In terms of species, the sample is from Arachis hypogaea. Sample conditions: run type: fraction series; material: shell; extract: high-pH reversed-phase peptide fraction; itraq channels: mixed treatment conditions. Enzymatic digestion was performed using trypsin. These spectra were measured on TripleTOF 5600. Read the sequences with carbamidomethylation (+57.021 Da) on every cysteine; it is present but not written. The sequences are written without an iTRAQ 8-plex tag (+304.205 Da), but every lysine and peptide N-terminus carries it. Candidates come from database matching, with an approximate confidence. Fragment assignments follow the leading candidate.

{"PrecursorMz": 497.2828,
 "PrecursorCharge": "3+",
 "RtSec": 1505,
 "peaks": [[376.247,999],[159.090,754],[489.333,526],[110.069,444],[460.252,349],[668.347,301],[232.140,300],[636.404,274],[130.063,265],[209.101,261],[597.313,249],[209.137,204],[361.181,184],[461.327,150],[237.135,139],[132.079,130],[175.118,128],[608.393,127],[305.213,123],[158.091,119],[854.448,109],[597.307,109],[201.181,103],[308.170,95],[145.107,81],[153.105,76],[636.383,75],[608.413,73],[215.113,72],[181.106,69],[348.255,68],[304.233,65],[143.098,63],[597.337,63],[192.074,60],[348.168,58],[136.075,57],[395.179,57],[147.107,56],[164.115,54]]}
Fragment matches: y1 +R (175.118); y2 +G (232.140); y3 +E (361.181); y4 +V (460.252); y5 +H (597.313); y6 +A (668.347); b1 +A (376.247); b2 +L (489.333); b3 +F (636.404); y1-NH3 (158.091); y2-NH3 (215.113); a1 (348.255); a3 (608.413); internal-AH (209.101); internal-HV (237.135); internal-AHV (308.170); imm. H (110.069); imm. W (159.090); tag ion (305.213)
Top candidate: ALFWAHVEGR (confidence 99%)
Modified residues: only the fixed ones
Calculated monoisotopic mass: 1488.8144 Da
Cleavages seen: 9 of 9
Protein's organism: Arachis hypogaea
Precursor neutral mass: 1488.827 Da
Residues whose order the peaks leave open: none